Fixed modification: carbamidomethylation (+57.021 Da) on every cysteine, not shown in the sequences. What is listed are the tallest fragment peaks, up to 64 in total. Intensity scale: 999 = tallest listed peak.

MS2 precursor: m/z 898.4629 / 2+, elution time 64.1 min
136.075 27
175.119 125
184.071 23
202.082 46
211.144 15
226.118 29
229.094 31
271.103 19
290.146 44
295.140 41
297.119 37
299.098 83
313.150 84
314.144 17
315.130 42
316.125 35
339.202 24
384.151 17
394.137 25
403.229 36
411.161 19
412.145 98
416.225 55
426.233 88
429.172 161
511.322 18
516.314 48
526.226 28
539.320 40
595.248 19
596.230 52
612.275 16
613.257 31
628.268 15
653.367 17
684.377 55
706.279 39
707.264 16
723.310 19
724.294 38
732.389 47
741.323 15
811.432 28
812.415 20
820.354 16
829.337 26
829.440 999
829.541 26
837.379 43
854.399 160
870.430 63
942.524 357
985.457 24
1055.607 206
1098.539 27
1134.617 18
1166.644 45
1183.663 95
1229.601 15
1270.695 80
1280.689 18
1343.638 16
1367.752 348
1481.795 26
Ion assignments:
175.119,y_1
184.071,internal-SN-H2O
202.082,internal-SN
211.144,internal-LP
229.094,internal-NN
290.146,y_2
295.140,internal-PSQ-H2O
297.119,b_3-H2O
313.150,internal-PSQ
315.130,b_3
316.125,internal-SNN
403.229,y_3
411.161,b_4-H2O
412.145,b_4-NH3
426.233,internal-PSQL
429.172,b_4
516.314,y_4
526.226,b_5
539.320,internal-PSQLL
595.248,b_6-H2O
596.230,b_6-NH3
613.257,b_6
684.377,y_12++
723.310,b_7-H2O
724.294,b_7-NH3
732.389,y_6
811.432,y_7-H2O
812.415,y_7-NH3
829.440,y_7
837.379,b_8-NH3
854.399,b_8
942.524,y_8
1055.607,y_9
1166.644,y_10-NH3
1183.663,y_10
1270.695,y_11
1367.752,y_12
1481.795,y_13
Interpretation: (ac)-ASNNPSQLLPSELIDR
Estimated probability: 0.99
Elemental formula: C76H126N22O28
Precursor error: +0.0 ppm
Matched intensity: 84%
Protein: U6 snRNA-associated Sm-like protein LSm5 (LSM5, A0ABQ8EE60)
Protein positions: 2-17
Protein's organism: Brassica napus
Residues the ladder does not order: A1-N3, S11-E12

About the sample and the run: Sample details: organism: Brassica napus; material: rapeseed protein isolate; extract: alkaline extraction, acid precipitation, soluble at pH 7.2, ultrafiltration 3 kDa. Protease for the digest: trypsin. Instrument: Orbitrap Exploris 480 (fragmentation by HCD).